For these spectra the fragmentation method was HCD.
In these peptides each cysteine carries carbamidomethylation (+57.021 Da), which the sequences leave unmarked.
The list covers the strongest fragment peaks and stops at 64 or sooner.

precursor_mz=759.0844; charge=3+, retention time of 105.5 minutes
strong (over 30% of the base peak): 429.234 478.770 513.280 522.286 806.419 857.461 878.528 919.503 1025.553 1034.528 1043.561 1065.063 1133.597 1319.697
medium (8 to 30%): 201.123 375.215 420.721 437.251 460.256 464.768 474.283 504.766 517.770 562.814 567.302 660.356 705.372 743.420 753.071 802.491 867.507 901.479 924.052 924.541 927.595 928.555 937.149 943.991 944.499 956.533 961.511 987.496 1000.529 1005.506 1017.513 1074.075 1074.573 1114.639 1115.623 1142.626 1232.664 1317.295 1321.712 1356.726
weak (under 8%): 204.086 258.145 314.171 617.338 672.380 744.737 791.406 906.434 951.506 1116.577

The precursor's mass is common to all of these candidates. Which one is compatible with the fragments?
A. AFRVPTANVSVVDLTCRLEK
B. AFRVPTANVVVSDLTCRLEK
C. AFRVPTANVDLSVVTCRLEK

Answer: A
The counts of b and y ions that match are 27 for A, 21 for B and 16 for C.

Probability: 99%
Fragment annotation: 1034.53 [y8] | 1133.60 [y9] | 857.46 [b8] | 806.42 [y6] | 513.28 [b10-H2O 2+] | 1319.70 [y11] | 919.50 [y7] | 1025.55 [b10-H2O] | 478.77 [b9 2+] | 1043.56 [b10] | 1065.06 [b19 2+] | 429.23 [b8 2+] | 522.29 [b10 2+] | 1142.63 [b11] | 460.26 [y7 2+] | 562.81 [b11-H2O 2+] | 1232.66 [y10] | 567.30 [y9 2+] | 956.53 [b9] | 1356.73 [b13] | 705.37 [y5] | 944.50 [b17 2+ isotope] | 660.36 [y11 2+] | 743.42 [b7] | 420.72 [b8-NH3 2+] | 517.77 [y8 2+] | 753.07 [precursor-H2O 3+] | 1114.64 [a11] | 474.28 [b4] | 1017.51 [y8-NH3] | 375.22 [b3] | 1000.53 [b18 2+] | 943.99 [b17 2+] | 901.48 [y16 2+] | 1116.58 [y9-NH3] | 258.15 [y2-H2O] | 314.17 [int. VVD] | 672.38 [b6]